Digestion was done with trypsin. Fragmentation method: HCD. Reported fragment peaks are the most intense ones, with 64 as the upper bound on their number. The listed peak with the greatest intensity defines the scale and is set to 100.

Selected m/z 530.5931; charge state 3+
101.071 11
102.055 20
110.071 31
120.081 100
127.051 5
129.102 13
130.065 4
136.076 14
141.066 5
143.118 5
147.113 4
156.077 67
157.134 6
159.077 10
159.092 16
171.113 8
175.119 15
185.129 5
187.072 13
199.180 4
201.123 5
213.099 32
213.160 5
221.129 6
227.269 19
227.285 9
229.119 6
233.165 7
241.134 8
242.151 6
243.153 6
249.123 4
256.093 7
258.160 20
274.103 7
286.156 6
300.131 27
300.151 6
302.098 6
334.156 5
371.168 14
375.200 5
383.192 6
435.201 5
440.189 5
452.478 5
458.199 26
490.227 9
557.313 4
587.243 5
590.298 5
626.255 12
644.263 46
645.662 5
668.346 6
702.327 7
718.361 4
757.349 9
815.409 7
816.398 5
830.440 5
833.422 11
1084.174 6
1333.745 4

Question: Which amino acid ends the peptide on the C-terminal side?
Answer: Histidine, symbol H.

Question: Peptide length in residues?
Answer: The peptide is 15 residues long.

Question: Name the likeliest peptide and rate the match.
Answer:
- WVEGLTFLGESASGH [99%]

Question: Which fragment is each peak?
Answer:
- imm. E, 102.055
- imm. H, 110.071
- imm. F, 120.081
- internal SA-H2O, 141.066
- internal GL-CO, 143.118
- y1, 156.077
- internal SA, 159.077
- imm. W, 159.092
- internal GL, 171.113
- internal EG, 187.072
- internal VE-CO, 201.123
- y2, 213.099
- internal TF-CO, 221.129
- internal VE, 229.119
- internal TF, 249.123
- internal GES-H2O, 256.093
- a2, 258.160
- internal GES, 274.103
- b2, 286.156
- y3, 300.131
- y4, 371.168
- y5-H2O, 440.189
- y5, 458.199
- y6, 587.243
- y7-H2O, 626.255
- y7, 644.263
- b6-H2O, 668.346
- y8, 757.349
- b7-H2O, 815.409
- b7, 833.422